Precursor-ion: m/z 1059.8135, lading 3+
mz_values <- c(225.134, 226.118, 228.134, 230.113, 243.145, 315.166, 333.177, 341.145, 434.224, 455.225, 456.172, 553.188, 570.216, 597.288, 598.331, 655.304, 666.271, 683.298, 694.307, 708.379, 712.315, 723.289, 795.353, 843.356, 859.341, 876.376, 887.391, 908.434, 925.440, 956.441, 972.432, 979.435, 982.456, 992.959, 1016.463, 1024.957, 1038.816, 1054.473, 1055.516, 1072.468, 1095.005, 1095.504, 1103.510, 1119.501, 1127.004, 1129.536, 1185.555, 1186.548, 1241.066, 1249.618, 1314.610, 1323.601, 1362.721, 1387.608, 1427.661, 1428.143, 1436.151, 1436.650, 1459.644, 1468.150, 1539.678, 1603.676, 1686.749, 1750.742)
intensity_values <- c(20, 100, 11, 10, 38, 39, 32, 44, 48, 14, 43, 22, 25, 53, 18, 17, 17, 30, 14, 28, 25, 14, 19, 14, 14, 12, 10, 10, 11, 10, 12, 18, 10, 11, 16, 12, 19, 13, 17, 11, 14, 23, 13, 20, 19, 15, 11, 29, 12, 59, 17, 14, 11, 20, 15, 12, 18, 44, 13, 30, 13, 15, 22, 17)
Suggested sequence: NKPDQDNLGFGQIFTDHMFIM[Oxidation]DYTEGK [0.60] or NKPDQDNLGFGQIFTDHM[Oxidation]FIMDYTEGK [0.40]
Protein: Branched-chain-amino-acid aminotransferase (Cthe_0856, A3DDR1)
Organism: Acetivibrio thermocellus
Measured neutral mass: 3176.419 Da
Assigned peaks (first sequence): 225.134: b2-H2O, 226.118: b2-NH3, 228.134: int. NL, 243.145: b2, 315.166: y3-H2O, 333.177: y3, 341.145: b6-NH3 2+, 434.224: y4, 455.225: b4, 456.172: int. PDQD, 570.216: int. PDQDN, 597.288: y5, 683.298: int. PDQDNL, 694.307: y11 2+, 712.315: y6, 795.353: y7-CH4SO, 908.434: y8-CH4SO, 925.440: b8, 972.432: y8, 982.456: b9, 992.959: y17-CH4SO 2+, 1024.957: y17 2+, 1095.005: y19-CH4SO 2+, 1095.504: y19-CH4SO 2+ M+1, 1103.510: b19 2+, 1119.501: y9, 1127.004: y19 2+, 1129.536: b10, 1186.548: b11, 1314.610: b12, 1323.601: y11-CH4SO, 1387.608: y11, 1436.151: y25-CH4SO 2+, 1436.650: y25-CH4SO 2+ M+1, 1459.644: y25-NH3 2+, 1468.150: y25 2+, 1539.678: y13-CH4SO, 1603.676: y13, 1686.749: y14-CH4SO, 1750.742: y14

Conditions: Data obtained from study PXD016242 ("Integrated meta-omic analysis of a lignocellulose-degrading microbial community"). Sample conditions: organism: SEM1b microbial consortium (Ruminiclostridium thermocellum, Coprothermobacter proteolyticus, Methanothermobacter thermautotrophicus and others); material: cells from culture; medium: spruce cellulose medium; time: 13 h. Digestion enzyme: trypsin. Instrument and fragmentation method: Q Exactive, HCD.